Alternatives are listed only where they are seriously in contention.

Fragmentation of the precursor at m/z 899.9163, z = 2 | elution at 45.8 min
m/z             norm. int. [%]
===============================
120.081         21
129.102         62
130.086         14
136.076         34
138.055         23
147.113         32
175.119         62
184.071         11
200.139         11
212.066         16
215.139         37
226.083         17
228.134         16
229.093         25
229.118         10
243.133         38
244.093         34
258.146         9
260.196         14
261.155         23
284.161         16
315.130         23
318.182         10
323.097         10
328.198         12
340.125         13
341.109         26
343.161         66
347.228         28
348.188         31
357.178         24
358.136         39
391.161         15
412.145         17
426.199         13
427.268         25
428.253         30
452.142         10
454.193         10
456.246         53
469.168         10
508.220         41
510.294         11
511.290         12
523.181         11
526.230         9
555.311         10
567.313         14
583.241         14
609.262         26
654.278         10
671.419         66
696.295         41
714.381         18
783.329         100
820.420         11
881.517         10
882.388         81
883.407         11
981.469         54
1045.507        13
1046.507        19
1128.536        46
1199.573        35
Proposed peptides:
* IENNEAFVVSSTC[Carbamidomethyl]SNK: 0.99
PTMs: carbamidomethylation on C13
Molecular formula: C74H119N21O29S
Theoretical neutral mass: 1797.8203 Da
Explained intensity: 54%
Bonds covered: 13 of 15
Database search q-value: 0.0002
Peak annotations:
| m/z | ion |
|---|---|
| 120.081 | F immonium |
| 129.102 | y_1-H2O |
| 130.086 | y_1-NH3 |
| 147.113 | y_1 |
| 215.139 | a_2 |
| 226.083 | int(EN-H2O) |
| 229.093 | int(NN) |
| 243.133 | b_2 |
| 244.093 | int(EN) |
| 261.155 | y_2 |
| 315.130 | int(NEA) |
| 318.182 | int(AFV) |
| 340.125 | int(ENN-H2O) |
| 348.188 | y_3 |
| 357.178 | b_3 |
| 358.136 | int(ENN) |
| 454.193 | b_4-NH3 |
| 508.220 | y_4 |
| 583.241 | b_5-NH3 |
| 609.262 | y_5 |
| 654.278 | b_6-NH3 |
| 696.295 | y_6 |
| 783.329 | y_7 |
| 882.388 | y_8 |
| 981.469 | y_9 |
| 1128.536 | y_10 |
| 1199.573 | y_11 |

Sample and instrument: The analysed material came from Treponema denticola ATCC 35405. Label-free proteomics of Treponema denticola outer membrane vesicles and cellular fractions to localise outer membrane proteins and lipoproteins. Whole cell samples are compared with other fractions across replicates. Digestion was done with trypsin. The data come from Q Exactive.